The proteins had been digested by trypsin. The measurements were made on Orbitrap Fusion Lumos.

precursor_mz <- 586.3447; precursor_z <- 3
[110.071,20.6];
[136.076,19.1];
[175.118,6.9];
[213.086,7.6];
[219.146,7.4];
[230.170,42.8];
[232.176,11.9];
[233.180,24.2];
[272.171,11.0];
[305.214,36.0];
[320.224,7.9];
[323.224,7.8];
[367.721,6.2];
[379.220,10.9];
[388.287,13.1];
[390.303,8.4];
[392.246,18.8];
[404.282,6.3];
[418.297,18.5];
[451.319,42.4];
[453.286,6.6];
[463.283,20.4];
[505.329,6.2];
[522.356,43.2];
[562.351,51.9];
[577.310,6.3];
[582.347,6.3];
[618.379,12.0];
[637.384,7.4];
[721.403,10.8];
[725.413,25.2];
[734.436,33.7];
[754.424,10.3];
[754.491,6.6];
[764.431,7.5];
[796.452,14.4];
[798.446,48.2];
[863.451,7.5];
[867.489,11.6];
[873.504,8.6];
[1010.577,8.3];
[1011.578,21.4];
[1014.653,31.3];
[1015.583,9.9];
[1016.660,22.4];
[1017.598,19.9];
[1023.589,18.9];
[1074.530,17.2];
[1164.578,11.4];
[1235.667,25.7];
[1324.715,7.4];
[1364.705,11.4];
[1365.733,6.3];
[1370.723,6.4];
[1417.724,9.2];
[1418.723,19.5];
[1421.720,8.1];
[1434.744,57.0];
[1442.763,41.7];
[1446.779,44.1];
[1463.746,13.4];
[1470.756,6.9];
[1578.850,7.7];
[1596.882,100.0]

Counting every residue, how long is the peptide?
It has 11 residues.

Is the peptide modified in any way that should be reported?
Yes, record a TMTpro tag on the N-terminus and a TMTpro tag on K11.

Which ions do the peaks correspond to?
y_1+ +K(tmtpro): 451.319
y_2+ +A: 522.356
y_3+ +D: 637.384
y_4+ +P: 734.436
y_4++: 367.721
b_1+ +(tmtpro)-S: 392.246
b_2+ +A: 463.283
b_3+ +V: 562.351
b_4+ +Y: 725.413
b_5+ +A: 796.452
b_6+ +A: 867.489
b_7+ +R: 1023.589
b_9+ +PD: 1235.667
y_2-NH3+: 505.329
y_5-NH3+: 873.504
y_7-NH3+: 1015.583
Y immonium: 136.076
whole tag: 305.214

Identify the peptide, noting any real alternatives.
{"(tmtpro)-SAVYAARPDAK(tmtpro)": "99%"}